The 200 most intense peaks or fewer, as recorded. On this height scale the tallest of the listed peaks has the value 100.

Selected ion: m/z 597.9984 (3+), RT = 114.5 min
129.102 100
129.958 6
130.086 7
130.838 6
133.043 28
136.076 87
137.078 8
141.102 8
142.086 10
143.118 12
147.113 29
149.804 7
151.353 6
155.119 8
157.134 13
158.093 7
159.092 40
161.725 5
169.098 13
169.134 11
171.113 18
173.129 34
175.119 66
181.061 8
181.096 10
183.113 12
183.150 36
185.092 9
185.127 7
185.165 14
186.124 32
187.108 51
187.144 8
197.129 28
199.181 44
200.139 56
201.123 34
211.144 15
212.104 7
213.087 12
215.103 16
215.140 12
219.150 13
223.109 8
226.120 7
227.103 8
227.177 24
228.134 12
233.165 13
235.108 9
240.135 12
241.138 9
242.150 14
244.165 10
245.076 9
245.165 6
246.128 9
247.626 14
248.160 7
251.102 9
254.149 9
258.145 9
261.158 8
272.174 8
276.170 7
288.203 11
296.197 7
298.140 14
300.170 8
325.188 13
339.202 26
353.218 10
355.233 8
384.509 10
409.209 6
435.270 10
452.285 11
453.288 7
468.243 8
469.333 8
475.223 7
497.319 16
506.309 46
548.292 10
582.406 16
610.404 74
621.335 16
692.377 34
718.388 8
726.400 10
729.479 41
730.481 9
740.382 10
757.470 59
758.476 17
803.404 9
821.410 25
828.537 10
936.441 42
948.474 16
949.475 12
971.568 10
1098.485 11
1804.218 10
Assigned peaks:
175.119	y(1) +R
288.203	y(2) +L
435.270	y(3) +F
506.309	y(4) +A
621.335	y(5) +D
692.377	y(6) +A
821.410	y(7) +E
936.441	y(8) +D
497.319	b(4)
610.404	b(5) +L
757.470	b(6) +F
971.568	b(8) +VD
158.093	y(1)-NH3
803.404	y(7)-H2O
582.406	a(5)
729.479	a(6)
730.481	a(6) iso1
758.476	b(6) iso1
Peptide call: [Carbamidomethyl]-RGLLLFVDEADAFLR, leaning, 65%
Measured neutral mass: 1790.973 Da

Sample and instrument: In terms of species, the sample is from Homo sapiens. The sample: strain: VM-CUB-1; material: cultured cells; genotype: empty vector control; health: urothelial carcinoma; medium: DMEM GlutaMAX with 10% fetal calf serum. Enzymatic digestion was performed using trypsin. Spectra were acquired by HCD fragmentation; the instrument was Q Exactive.